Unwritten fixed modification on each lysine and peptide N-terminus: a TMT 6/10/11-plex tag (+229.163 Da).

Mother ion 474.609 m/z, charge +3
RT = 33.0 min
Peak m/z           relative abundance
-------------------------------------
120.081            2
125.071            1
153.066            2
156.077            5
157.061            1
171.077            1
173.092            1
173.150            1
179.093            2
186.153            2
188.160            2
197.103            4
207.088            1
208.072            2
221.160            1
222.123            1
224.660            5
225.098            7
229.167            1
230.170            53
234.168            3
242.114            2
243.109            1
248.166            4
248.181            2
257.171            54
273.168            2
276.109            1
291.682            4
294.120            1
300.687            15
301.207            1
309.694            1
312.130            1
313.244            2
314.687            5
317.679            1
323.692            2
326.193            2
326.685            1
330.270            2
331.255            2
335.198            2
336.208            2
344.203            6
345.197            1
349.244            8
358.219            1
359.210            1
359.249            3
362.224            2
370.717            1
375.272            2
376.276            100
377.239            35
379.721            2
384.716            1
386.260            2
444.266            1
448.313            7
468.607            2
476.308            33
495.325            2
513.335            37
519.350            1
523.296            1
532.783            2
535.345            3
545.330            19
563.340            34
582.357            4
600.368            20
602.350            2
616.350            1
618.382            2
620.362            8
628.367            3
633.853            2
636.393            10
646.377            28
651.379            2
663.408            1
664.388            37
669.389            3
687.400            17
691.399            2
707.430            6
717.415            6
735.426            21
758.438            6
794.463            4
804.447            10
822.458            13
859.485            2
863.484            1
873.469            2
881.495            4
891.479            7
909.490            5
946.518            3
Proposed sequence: FVSTASSHK, very high
PTMs: only the fixed ones
Calculated mass: 1420.8080 Da
Explained intensity: 86%
Bond coverage: 8 of 8
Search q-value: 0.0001
Protein's organism: Drosophila melanogaster
Order taken from the database: none
Matched peaks:
120.081 Imm-F
173.092 internal TA
197.103 internal SH-CO
207.088 internal SH-H2O
225.098 internal SH
230.170 whole tag
257.171 y2^2
291.682 y3-H2O^2
294.120 internal SSH-H2O
300.687 y3^2
312.130 internal SSH
335.198 y4-H2O^2
344.203 y4^2
349.244 a1
359.249 y1-NH3
370.717 y5-H2O^2
376.276 y1
377.239 b1
379.721 y5^2
448.313 a2
468.607 parent-H2O^3
476.308 b2
495.325 y2-H2O
513.335 y2
523.296 y8^2
535.345 a3
545.330 b3-H2O
563.340 b3
582.357 y3-H2O
600.368 y3
636.393 a4
646.377 b4-H2O
664.388 b4
669.389 y4-H2O
687.400 y4
707.430 a5
717.415 b5-H2O
735.426 b5
758.438 y5
794.463 a6
804.447 b6-H2O
822.458 b6
859.485 y6
881.495 a7
891.479 b7-H2O
909.490 b7
946.518 y7

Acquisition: In terms of species, the sample is from Drosophila melanogaster. Experimental condition: run type: fraction series; strain: w1118; material: thorax (skeletal muscle), male; mixed conditions: age 1 week and 8 weeks; fraction: 6. Peptides were generated by digestion with trypsin. Measured on Orbitrap Fusion (HCD).